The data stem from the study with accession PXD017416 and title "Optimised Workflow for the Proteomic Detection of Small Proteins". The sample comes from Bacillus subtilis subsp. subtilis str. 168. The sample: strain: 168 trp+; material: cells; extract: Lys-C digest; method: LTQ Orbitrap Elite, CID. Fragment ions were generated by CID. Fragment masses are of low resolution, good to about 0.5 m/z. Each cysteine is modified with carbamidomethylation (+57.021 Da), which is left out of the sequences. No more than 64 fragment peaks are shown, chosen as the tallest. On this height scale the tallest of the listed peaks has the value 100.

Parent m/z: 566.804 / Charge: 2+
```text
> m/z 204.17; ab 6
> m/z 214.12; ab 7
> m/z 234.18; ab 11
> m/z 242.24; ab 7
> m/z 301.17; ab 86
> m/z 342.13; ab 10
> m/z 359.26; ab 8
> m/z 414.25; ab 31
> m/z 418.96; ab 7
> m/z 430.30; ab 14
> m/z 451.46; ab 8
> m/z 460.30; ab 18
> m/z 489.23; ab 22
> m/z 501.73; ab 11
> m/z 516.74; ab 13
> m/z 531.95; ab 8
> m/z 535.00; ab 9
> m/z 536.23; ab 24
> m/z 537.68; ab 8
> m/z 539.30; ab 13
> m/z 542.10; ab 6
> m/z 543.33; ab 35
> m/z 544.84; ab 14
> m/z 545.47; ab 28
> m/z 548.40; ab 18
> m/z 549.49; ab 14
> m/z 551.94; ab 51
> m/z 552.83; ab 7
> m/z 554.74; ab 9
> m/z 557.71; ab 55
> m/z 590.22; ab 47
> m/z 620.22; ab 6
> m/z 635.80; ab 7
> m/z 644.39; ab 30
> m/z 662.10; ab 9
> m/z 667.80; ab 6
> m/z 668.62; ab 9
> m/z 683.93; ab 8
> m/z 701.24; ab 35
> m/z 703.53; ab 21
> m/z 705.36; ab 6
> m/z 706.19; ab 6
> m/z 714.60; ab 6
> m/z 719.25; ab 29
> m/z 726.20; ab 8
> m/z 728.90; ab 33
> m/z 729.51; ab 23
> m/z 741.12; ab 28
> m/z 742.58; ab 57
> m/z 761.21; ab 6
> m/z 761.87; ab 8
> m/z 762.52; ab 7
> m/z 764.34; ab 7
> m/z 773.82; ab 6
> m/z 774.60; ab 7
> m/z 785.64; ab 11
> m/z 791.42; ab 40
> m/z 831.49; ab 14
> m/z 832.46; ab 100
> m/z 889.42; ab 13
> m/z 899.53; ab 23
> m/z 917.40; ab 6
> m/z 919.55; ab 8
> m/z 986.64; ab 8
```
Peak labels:
- 204.17: y2+
- 301.17: y3+
- 414.25: y4+
- 543.33: y5+
- 644.39: y6+
- 791.42: y7+
- 919.55: y8+
- 460.30: y8++
- 516.74: y9++
- 214.12: b2+
- 342.13: b3+
- 489.23: b4+
- 590.22: b5+
- 719.25: b6+
- 832.46: b7+
- 701.24: b6-H2O+
- 557.71: precursor-H2O++
Candidate: [+43.0058]-GLQFTELPGK
How sure: 90%
Modified residues: carbamylation on the N-terminus
Formula: C51H81N13O16
Bonds covered: 8 of 9
Source protein: Lactate utilization protein A (lutA, O07020)
Protein's organism: Bacillus subtilis